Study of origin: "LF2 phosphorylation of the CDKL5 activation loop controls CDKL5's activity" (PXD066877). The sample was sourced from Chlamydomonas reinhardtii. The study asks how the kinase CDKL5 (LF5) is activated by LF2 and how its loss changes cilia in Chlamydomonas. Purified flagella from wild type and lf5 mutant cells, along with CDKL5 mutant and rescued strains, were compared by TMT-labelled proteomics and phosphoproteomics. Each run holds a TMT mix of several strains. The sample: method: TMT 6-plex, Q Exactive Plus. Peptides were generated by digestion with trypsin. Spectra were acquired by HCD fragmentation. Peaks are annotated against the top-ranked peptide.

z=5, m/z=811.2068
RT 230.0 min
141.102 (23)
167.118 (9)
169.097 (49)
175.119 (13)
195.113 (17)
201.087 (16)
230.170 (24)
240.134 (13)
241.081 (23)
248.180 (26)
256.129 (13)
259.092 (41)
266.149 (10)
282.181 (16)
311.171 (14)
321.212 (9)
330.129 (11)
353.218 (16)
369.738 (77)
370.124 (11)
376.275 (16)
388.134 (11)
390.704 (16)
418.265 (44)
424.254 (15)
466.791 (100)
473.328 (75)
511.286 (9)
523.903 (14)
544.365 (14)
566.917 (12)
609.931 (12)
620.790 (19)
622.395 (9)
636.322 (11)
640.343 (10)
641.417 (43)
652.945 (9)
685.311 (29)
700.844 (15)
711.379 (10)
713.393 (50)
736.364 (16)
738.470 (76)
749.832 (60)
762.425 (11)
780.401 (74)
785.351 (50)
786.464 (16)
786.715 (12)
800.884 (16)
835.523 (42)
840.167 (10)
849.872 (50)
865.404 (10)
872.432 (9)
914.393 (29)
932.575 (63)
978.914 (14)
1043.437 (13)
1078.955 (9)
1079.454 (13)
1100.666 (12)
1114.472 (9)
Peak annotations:
* 141.102 = internal-PA-CO
* 167.118 = internal-PP-CO
* 169.097 = internal-PA
* 195.113 = internal-PP
* 201.087 = internal-AE
* 230.170 = intact tag
* 240.134 = internal-AAP
* 241.081 = internal-EE-H2O
* 256.129 = internal-ASP
* 259.092 = internal-EE
* 266.149 = internal-PPA
* 282.181 = internal-PAI
* 311.171 = internal-AAPA
* 321.212 = y4²⁺
* 330.129 = internal-AEE
* 353.218 = internal-PAIA
* 369.738 = y5²⁺
* 370.124 = internal-EEE-H2O
* 376.275 = y1
* 388.134 = internal-EEE
* 390.704 = b6-H3PO4²⁺
* 418.265 = y6²⁺
* 424.254 = internal-PAIAA
* 466.791 = y7²⁺
* 473.328 = y2
* 544.365 = y3
* 620.790 = b10²⁺
* 636.322 = b11-H3PO4²⁺
* 640.343 = b4
* 641.417 = y4
* 685.311 = b11²⁺
* 700.844 = b12-H3PO4²⁺
* 711.379 = b5
* 736.364 = b13-H3PO4²⁺
* 738.470 = y5
* 749.832 = b12²⁺
* 780.401 = b6-H3PO4
* 785.351 = b13²⁺
* 800.884 = b14-H3PO4²⁺
* 835.523 = y6
* 849.872 = b14²⁺
* 865.404 = b15-H3PO4²⁺
* 914.393 = b15²⁺
* 932.575 = y7
* 978.914 = b16²⁺
* 1043.437 = b17²⁺
* 1078.955 = b18²⁺
* 1079.454 = b18²⁺+i
* 1100.666 = y9
* 1114.472 = b19²⁺
Proposed peptide: (+229.16)-AMHAAS(+79.97)PPPAEEAEEEEAAAAASPAIAAPAPPPPAPK(+229.16) isolated at M+1 [confident]
Modified residues: a TMT 6/10/11-plex tag on the N-terminus, phosphorylation on S6 and a TMT 6/10/11-plex tag on K37; Calculated monoisotopic mass: 4049.9851 Da; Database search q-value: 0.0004; Source protein: Uncharacterized protein (CHLRE_11g477100v5, A0A2K3D8F0); Position in protein: 499-535; Taxon: Chlamydomonas reinhardtii; Precursor neutral mass: 4050.998 Da (M+1 peak)